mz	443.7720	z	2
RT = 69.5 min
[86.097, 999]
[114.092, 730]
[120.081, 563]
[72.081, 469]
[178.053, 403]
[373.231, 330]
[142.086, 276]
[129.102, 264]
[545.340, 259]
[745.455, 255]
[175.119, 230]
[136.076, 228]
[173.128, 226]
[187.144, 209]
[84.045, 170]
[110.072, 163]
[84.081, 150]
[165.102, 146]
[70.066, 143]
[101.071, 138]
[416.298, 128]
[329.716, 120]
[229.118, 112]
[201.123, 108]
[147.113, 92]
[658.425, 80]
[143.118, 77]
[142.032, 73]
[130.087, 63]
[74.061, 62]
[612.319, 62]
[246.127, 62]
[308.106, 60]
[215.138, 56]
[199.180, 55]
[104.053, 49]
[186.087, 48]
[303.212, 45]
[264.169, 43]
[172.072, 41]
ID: (+42.01)-VSLELKR
Assignment confidence: high
Alternative assignments: none close
Precursor error: +1.2 ppm
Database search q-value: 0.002
Source protein: D-3-phosphoglycerate dehydrogenase (NEMVEDRAFT_v1g170150, A7SFV8)
Location: 2-8
Order taken from the database: none
Peak annotations: 72.081 (immonium V) | 84.045 (immonium E-H2O) | 84.081 (immonium K-NH3) | 86.097 (immonium L/I) | 114.092 (a1) | 142.086 (b1) | 175.119 (y1) | 201.123 (a2) | 229.118 (b2) | 264.169 (y4-H2O^2+) | 303.212 (y2) | 329.716 (y5^2+) | 373.231 (y6^2+) | 416.298 (y3) | 545.340 (y4) | 658.425 (y5) | 745.455 (y6)

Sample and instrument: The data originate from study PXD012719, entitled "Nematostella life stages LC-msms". The analysed material came from Nematostella vectensis. Digest: trypsin. Which instrument and fragmentation? Q Exactive and HCD.